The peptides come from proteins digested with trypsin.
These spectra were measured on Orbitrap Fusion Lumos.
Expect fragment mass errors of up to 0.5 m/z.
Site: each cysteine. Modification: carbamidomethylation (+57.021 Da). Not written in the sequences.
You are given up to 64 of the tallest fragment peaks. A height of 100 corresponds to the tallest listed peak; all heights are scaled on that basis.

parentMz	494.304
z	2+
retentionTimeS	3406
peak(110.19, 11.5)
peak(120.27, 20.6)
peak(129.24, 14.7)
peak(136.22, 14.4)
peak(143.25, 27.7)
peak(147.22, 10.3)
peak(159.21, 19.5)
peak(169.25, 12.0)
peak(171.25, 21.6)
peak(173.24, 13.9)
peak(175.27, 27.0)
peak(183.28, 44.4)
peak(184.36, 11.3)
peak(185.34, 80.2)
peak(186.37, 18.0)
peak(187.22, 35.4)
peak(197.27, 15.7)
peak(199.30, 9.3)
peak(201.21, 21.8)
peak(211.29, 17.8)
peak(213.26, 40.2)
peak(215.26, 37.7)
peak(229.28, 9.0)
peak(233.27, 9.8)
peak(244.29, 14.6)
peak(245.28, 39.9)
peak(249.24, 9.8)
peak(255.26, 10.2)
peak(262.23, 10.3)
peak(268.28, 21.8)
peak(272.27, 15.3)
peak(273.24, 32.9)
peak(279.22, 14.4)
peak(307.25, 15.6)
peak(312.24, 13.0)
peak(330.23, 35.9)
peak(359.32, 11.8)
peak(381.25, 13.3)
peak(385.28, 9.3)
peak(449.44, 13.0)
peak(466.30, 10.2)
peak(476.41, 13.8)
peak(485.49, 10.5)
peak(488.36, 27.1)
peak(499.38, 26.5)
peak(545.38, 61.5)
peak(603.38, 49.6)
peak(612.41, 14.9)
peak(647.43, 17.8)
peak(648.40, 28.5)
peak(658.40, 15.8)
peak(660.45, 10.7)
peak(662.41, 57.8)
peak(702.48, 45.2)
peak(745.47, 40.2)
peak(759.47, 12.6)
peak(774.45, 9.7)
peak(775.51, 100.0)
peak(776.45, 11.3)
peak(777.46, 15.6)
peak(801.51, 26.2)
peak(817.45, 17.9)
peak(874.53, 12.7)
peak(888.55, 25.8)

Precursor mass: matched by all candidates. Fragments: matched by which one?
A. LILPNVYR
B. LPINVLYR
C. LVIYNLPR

Pick C, LVIYNLPR. How many b and y ions match? 4 for A, 4 for B and 9 for C.

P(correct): 0.99
Fragment annotation:
136.22,immonium Y
175.27,y1
185.34,a2
213.26,b2
272.27,y2
385.28,y3
485.49,precursor-18^2
499.38,y4
603.38,b5
662.41,y5
775.51,y6
776.45,y6 iso1
874.53,y7